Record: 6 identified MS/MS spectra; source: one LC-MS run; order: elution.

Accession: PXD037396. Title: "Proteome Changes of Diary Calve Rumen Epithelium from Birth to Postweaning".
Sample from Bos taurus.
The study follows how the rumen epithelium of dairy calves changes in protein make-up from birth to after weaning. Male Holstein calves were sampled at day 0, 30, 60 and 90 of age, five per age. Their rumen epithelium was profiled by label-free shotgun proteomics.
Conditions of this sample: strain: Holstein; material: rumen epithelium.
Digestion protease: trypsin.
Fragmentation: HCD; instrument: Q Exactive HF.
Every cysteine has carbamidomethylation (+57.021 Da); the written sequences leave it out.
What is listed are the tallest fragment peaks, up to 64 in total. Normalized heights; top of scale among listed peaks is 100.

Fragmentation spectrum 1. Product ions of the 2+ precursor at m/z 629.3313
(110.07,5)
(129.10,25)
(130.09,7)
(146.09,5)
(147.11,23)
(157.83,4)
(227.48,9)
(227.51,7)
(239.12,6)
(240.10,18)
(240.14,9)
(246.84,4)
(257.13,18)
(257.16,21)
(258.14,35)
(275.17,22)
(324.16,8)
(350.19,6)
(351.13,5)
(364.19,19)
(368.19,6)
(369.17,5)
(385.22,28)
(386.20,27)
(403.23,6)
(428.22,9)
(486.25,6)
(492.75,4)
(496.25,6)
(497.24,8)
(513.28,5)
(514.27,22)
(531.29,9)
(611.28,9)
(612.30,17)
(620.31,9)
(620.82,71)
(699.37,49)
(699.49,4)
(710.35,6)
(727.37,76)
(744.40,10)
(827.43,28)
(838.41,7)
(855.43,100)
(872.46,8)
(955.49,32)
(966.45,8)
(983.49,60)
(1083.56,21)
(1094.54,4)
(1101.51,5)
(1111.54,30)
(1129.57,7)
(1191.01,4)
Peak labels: 129.10 = y1-H2O; 130.09 = y1-NH3; 147.11 = y1; 257.13 = internal QQ; 257.16 = y2-H2O; 258.14 = y2-NH3; 275.17 = y2; 364.19 = b6^2+; 368.19 = b3-NH3; 385.22 = b3; 386.20 = y3-NH3; 403.23 = y3; 428.22 = b7^2+; 492.75 = y8-H2O^2+; 496.25 = b4-H2O; 497.24 = b4-NH3; 513.28 = y4-H2O; 514.27 = b4; 531.29 = y4; 611.28 = b5-NH3; 620.82 = parent-NH3^2+; 699.37 = a6; 710.35 = b6-NH3; 727.37 = b6; 744.40 = y6; 827.43 = a7; 838.41 = b7-NH3; 855.43 = b7; 955.49 = a8; 966.45 = b8-NH3; 983.49 = b8; 1083.56 = y9-H2O; 1094.54 = b9-NH3; 1111.54 = b9
Suggested sequence: RVEENVQQQK
Confidence: 99%
PTMs: none; Backbone bonds with an ion: 6 of 9; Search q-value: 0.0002; Source protein: Desmoplakin (DSP, E1BKT9)

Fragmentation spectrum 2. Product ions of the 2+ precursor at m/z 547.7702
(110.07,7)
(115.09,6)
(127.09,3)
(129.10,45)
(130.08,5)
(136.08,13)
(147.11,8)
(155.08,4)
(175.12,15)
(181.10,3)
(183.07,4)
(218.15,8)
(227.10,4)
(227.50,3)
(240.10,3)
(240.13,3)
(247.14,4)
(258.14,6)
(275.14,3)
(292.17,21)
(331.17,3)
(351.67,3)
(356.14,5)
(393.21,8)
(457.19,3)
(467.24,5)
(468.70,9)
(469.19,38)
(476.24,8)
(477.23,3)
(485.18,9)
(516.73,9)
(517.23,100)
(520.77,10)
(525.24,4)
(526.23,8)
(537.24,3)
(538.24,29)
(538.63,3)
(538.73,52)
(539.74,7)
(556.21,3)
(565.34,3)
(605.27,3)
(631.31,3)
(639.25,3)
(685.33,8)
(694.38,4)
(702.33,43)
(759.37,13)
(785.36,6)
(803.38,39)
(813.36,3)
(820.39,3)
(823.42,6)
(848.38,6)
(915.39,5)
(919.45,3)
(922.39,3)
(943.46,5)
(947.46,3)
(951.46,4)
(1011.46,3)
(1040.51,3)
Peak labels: 129.10 = y1-H2O; 130.08 = y1-NH3; 136.08 = Imm-Y; 147.11 = y1; 218.15 = y2; 275.14 = b2-NH3; 292.17 = b2; 351.67 = y6^2+; 393.21 = b3; 457.19 = internal TPEE; 476.24 = y4; 605.27 = y5; 702.33 = y6; 785.36 = y7-H2O; 803.38 = y7
Suggested sequence: YKTPEEEAK
Confidence: 99%
PTMs: none; Backbone bonds with an ion: 6 of 8; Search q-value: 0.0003; Source protein: Collagen alpha-1(XII) chain (COL12A1, F1N401)

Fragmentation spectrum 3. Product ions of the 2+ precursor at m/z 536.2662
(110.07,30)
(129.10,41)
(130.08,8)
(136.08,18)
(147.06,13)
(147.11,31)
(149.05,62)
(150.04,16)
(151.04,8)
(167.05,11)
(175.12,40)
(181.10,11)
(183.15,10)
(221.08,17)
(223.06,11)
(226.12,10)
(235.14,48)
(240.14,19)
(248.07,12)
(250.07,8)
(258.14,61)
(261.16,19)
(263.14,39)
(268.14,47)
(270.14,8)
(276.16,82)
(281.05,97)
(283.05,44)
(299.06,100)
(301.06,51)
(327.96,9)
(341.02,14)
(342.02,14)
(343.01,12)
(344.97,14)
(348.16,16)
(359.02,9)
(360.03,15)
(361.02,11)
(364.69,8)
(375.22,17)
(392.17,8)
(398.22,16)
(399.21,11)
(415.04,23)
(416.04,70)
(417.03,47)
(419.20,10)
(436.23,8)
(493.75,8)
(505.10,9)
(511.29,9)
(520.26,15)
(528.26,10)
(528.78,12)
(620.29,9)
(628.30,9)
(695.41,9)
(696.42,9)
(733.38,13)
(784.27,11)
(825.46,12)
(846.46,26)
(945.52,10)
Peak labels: 110.07 = Imm-H; 129.10 = y1-H2O; 130.08 = y1-NH3; 147.11 = y1; 248.07 = b2; 261.16 = y2; 398.22 = y3; 511.29 = y4; 695.41 = y6
Suggested sequence: SCEALLHNK
Confidence: 90%
PTMs: only the fixed ones; Backbone bonds with an ion: 6 of 8; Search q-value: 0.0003; Source protein: UDP-glucuronosyltransferase (UGT1A6, F6RHS8)

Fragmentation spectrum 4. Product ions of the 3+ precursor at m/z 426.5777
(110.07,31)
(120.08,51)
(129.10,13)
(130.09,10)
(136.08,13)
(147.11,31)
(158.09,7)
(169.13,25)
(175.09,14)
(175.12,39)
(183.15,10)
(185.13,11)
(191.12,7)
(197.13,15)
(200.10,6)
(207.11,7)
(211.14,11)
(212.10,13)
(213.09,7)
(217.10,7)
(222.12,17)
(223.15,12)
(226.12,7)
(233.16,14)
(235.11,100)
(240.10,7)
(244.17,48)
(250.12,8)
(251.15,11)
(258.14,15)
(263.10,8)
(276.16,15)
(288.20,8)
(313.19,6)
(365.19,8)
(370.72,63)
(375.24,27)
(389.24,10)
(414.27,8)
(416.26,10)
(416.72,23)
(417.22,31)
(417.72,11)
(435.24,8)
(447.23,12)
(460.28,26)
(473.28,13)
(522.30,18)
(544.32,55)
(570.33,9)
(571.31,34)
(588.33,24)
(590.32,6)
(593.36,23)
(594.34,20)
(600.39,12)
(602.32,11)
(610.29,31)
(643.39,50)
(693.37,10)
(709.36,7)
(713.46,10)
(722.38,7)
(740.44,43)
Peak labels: 110.07 = Imm-H; 129.10 = y1-H2O; 130.09 = y1-NH3; 147.11 = y1; 244.17 = y2; 365.19 = b3; 460.28 = b9^2+; 693.37 = b7
Suggested sequence: VQHLTGGLIDPK
Confidence: 90%
PTMs: none; Backbone bonds with an ion: 5 of 11; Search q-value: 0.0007; Source protein: Envoplakin (EVPL, E1B9N6)

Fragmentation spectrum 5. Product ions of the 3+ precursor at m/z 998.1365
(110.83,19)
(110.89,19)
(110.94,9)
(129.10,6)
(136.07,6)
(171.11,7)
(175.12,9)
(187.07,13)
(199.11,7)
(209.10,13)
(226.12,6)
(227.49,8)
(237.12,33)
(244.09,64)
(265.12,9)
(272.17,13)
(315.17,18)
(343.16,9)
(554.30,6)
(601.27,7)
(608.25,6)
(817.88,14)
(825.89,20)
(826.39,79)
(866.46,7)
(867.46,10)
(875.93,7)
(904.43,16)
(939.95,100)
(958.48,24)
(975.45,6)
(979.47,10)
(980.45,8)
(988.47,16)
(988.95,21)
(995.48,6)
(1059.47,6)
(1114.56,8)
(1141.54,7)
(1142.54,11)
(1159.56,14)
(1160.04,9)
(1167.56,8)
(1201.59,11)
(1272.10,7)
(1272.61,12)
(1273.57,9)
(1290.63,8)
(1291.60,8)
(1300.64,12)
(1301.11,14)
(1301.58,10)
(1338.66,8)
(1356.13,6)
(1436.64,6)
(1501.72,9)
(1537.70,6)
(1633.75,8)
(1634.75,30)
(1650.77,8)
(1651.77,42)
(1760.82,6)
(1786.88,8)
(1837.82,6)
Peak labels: 129.10 = y1-H2O; 136.07 = Imm-Y; 237.12 = a2; 265.12 = b2; 601.27 = y5; 958.48 = y8; 1059.47 = y18^2+; 1114.56 = y10; 1159.56 = y20^2+; 1201.59 = y11; 1272.10 = y22^2+; 1272.61 = y22^2+ 13C; 1291.60 = y23-H2O^2+; 1338.66 = y12; 1356.13 = y24-NH3^2+; 1501.72 = y13; 1760.82 = y15
Suggested sequence: TYQGPQSLEEVCVYHSGVPIFHEGMK
Confidence: 90%
PTMs: only the fixed ones; Backbone bonds with an ion: 11 of 25; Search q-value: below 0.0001; Source protein: Cysteine and histidine-rich domain-containing protein 1 (CHORDC1, Q29RL2)

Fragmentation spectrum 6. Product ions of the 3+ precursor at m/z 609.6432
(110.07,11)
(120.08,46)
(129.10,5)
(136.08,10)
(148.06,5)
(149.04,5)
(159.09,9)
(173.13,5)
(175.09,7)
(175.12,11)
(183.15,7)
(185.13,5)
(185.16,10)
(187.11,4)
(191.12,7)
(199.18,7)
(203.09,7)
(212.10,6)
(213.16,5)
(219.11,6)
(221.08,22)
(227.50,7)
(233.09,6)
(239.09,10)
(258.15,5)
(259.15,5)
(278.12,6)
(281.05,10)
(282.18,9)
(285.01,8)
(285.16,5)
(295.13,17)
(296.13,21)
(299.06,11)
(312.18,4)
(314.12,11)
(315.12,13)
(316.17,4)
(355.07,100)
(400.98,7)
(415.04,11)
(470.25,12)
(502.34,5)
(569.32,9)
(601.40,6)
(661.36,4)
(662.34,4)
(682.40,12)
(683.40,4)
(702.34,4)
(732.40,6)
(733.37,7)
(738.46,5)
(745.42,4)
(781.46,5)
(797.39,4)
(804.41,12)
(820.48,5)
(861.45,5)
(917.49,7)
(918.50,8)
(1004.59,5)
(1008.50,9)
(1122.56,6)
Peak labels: 110.07 = Imm-H; 136.08 = Imm-Y; 159.09 = Imm-W; 175.12 = y1; 278.12 = b2; 285.16 = y5^2+; 312.18 = y2; 470.25 = y4; 569.32 = y5; 682.40 = y6; 781.46 = y7
Suggested sequence: YNPLQDEWVLVSAHR
Confidence: 99%
PTMs: none; Backbone bonds with an ion: 7 of 14; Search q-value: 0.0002; Source protein: Galactose-1-phosphate uridylyltransferase (GALT, A0AAF6DM13)
Likely co-fragmented peptide: VSILAAIDEASK, charge 2, m/z 608.84; its peaks: 187.11 = b2; 662.34 = y6; 733.37 = y7; 804.41 = y8; 917.49 = y9